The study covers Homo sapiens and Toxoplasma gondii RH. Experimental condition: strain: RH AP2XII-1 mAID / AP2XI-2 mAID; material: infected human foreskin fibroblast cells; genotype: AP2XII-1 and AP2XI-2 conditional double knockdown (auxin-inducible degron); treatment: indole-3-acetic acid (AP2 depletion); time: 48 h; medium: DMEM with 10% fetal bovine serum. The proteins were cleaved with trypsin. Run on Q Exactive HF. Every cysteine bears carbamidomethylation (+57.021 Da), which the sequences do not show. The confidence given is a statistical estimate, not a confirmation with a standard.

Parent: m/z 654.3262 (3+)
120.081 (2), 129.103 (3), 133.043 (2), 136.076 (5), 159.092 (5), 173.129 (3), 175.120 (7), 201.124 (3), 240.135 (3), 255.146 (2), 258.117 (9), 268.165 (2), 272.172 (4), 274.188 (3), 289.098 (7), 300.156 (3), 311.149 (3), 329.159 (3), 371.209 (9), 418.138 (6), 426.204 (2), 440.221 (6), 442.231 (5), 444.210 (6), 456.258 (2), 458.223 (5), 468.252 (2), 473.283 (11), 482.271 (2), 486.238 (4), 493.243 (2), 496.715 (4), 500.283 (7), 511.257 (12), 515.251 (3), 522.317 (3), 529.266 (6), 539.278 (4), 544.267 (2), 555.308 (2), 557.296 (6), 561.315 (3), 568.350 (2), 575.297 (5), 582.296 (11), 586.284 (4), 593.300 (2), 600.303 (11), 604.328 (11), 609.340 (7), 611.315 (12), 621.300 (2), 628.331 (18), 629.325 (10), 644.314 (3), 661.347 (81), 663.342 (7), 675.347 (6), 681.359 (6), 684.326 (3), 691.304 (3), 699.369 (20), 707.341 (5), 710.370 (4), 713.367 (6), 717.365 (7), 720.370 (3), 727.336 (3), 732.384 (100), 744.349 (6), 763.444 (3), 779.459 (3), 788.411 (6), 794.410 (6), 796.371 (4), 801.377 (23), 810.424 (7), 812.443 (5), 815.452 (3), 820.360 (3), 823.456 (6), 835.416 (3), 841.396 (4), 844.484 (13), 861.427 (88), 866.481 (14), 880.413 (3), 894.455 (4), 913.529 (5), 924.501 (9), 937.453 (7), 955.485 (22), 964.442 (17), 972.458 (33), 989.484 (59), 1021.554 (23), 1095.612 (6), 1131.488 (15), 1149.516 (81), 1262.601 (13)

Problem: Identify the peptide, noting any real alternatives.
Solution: VSAADIAAICQEAGMQAVR - 99%

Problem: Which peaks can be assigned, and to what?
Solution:
  175.12 y1 +R
  274.19 y2 +V
  473.28 y4 +QA
  604.33 y5 +M
  661.35 y6 +G
  732.38 y7 +A
  861.43 y8 +E
  989.48 y9 +Q
  1149.52 y10 +C
  1262.60 y11 +I
  621.30 y18^3+
  444.21 b5
  557.30 b6 +I
  628.33 b7 +A
  699.37 b8 +A
  456.26 y4-NH3
  644.31 y6-NH3
  972.46 y9-NH3
  486.24 y9-H2O^2+
  240.14 b3-H2O
  426.20 b5-H2O
  539.28 b6-H2O
  681.36 b8-H2O
  289.10 int. CQ
  300.16 int. ADI
  418.14 int. CQE
  133.04 imm(C(cam))